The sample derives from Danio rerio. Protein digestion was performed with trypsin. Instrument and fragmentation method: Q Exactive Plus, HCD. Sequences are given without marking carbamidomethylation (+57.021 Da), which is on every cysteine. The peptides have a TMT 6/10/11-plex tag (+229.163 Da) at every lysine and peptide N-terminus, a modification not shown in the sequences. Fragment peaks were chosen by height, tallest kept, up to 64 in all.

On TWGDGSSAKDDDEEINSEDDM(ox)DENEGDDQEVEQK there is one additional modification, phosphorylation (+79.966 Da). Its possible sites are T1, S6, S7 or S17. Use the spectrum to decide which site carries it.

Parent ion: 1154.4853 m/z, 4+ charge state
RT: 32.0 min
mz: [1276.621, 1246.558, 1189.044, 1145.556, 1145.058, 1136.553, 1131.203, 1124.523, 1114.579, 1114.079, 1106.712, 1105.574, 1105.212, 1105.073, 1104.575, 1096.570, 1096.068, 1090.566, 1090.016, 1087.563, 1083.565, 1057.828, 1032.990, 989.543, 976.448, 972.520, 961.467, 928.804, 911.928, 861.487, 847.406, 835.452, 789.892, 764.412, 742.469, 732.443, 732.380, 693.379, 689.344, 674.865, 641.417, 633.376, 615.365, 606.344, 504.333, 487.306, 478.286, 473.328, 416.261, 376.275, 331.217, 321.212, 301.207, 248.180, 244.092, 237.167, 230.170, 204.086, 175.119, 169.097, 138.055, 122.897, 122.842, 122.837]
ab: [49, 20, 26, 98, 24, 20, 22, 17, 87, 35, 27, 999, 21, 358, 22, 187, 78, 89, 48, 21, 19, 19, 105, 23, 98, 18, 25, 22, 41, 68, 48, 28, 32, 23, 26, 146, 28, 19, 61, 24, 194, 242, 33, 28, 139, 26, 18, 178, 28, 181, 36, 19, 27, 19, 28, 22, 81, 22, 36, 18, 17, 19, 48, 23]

On the basis of b14^2 at 976.448, b15^2 at 1032.990 and b16^2 at 1090.016, the site that fits is S17, not S7. S17, not S6, is consistent with b14^2 at 976.448, b15^2 at 1032.990 and b16^2 at 1090.016. Ion(s) b4 at 689.344, b14^2 at 976.448 and b15^2 at 1032.990: match for S17, no match for T1. Site assignment: S17 (TWGDGSSAKDDDEEINS(ph)EDDM(ox)DENEGDDQEVEQK).

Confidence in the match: 99%
Matched peaks: {"633.376": "y3", "376.275": "y1", "732.443": "y4", "504.333": "y2", "1032.990": "b15^2", "976.448": "b14^2", "230.170": "intact tag", "861.487": "y5", "689.344": "b4", "1276.621": "y9", "1090.016": "b16^2", "847.406": "b12^2", "911.928": "b13^2", "331.217": "b1", "615.365": "y3-H2O", "789.892": "b11^2", "732.380": "b10^2", "1189.044": "b18-H3PO4^2", "487.306": "y2-NH3", "674.865": "b9^2", "989.543": "y6", "1104.575": "y7", "1246.558": "b19-H3PO4^2", "972.520": "y6-NH3", "1124.523": "b17-H3PO4^2"}